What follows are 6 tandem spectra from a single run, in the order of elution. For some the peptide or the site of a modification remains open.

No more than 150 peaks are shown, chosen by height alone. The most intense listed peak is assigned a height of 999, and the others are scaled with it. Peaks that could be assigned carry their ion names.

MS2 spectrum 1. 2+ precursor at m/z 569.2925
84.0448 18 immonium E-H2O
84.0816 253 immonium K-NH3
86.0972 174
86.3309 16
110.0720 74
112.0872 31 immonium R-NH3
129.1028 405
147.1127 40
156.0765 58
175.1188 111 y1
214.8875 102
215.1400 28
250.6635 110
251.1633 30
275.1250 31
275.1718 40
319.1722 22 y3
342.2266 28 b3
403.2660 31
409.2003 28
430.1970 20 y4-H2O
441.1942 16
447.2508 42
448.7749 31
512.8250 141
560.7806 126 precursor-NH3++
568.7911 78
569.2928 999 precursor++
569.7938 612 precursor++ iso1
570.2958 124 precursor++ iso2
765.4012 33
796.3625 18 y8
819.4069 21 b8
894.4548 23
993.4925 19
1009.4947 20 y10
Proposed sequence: KGRGFGSEGSR, favoured, 70%

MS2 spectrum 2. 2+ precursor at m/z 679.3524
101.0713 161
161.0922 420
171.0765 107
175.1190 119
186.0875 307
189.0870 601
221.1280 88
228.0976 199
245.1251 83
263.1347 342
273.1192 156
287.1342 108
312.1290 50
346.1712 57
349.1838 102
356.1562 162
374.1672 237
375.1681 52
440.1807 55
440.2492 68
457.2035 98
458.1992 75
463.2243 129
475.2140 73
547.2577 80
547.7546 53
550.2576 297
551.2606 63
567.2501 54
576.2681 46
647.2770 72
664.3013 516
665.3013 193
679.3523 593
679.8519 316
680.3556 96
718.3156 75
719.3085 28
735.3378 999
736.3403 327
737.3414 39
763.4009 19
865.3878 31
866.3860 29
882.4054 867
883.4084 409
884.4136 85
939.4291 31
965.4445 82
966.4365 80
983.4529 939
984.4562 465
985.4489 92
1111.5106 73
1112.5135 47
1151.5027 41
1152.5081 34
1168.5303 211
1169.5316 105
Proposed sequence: unassigned
Some peaks fit a peptide that may have been co-isolated: TSGQTFANSNSSR [z=2] - y1 175.1190, b2 189.0870, y3 349.1838, b4 374.1672, y4 463.2243, b5 475.2140, y5 550.2576, y6 664.3013, y7 735.3378, y8 882.4054, y9 983.4529, y10 1111.5106, y11 1168.5303

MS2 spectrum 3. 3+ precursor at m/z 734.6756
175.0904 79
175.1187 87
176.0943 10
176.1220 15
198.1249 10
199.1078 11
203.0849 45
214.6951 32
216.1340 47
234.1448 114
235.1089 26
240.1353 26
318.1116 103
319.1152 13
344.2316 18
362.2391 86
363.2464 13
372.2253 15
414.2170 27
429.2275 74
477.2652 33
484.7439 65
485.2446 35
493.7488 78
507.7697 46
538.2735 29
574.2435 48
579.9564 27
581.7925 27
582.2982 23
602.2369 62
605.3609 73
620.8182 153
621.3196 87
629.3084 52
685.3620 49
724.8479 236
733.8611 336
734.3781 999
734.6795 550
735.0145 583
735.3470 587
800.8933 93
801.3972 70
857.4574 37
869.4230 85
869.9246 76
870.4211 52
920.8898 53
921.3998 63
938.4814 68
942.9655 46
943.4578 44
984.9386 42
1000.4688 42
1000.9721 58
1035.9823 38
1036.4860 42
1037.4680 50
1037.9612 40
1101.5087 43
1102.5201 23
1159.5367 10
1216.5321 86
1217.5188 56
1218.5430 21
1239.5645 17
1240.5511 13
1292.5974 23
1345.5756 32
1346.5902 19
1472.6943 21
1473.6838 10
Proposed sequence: unidentified

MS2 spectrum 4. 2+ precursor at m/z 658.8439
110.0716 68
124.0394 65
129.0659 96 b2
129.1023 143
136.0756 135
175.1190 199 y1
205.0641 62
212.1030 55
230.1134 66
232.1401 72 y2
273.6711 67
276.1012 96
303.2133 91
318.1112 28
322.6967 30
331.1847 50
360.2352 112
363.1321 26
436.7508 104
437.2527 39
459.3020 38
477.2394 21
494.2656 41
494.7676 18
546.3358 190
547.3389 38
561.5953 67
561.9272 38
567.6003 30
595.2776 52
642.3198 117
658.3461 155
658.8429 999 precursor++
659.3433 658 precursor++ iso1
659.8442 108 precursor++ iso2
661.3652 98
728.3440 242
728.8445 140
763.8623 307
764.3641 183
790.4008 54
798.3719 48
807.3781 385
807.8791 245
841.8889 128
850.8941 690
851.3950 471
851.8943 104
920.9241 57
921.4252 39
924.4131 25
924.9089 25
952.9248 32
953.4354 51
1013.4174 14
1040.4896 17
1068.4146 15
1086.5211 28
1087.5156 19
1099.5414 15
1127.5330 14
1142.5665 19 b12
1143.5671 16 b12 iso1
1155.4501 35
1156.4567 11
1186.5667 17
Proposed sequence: GADIDAVDIKSGR, outside chance, 30%; else SKYHPDEVGKR at M+1, outside chance, 20%

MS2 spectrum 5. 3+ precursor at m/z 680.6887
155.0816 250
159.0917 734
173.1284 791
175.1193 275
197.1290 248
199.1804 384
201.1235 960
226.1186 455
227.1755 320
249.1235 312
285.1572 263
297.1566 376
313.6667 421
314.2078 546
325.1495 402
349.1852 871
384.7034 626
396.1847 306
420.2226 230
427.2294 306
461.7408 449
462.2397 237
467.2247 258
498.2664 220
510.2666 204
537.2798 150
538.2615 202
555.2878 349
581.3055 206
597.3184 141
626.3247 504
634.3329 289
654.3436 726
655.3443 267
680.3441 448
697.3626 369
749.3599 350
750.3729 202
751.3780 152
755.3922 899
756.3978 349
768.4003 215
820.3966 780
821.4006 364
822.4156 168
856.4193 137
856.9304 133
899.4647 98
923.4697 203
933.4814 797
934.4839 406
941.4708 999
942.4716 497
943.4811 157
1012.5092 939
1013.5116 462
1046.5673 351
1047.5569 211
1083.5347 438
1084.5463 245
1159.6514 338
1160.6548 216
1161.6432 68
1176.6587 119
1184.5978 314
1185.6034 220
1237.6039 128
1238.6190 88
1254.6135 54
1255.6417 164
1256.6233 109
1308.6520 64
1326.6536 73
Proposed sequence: not identified
Some peaks fit a peptide that may have been co-isolated: TVLLLADQMISR [z=2] - y1 175.1193, b2 201.1235, b3 314.2078, y5 634.3329, y6 749.3599, y7 820.3966, y8 933.4814, y9 1046.5673, y10 1159.6514

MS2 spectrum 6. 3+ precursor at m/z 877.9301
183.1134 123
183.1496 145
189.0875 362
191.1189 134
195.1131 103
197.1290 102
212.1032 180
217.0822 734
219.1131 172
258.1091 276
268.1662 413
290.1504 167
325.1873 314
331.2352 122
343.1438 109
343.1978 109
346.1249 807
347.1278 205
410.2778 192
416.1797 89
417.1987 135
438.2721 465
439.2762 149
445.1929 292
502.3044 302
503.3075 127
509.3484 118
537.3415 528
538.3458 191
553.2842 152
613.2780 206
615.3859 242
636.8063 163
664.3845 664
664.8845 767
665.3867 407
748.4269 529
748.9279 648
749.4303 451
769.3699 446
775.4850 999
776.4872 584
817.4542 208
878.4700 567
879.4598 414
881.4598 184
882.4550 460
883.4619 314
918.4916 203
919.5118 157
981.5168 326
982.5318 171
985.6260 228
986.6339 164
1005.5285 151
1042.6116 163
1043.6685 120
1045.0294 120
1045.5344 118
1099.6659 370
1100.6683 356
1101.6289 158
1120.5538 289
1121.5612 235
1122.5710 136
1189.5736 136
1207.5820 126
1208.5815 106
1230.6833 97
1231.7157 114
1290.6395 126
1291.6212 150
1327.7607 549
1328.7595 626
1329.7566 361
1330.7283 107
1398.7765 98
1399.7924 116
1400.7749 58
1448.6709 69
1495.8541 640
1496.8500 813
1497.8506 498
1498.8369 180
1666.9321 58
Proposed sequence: no confident match

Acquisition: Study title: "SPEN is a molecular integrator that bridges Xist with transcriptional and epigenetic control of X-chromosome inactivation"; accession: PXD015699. Sample origin: Mus musculus. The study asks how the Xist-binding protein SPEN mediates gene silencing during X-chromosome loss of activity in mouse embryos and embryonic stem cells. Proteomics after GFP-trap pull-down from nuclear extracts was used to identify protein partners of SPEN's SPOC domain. Conditions of this sample: material: nuclear extract; extract: GFP-trap immunoprecipitate. The peptides result from digestion with trypsin. Instrument and fragmentation method: Q Exactive HF-X, HCD.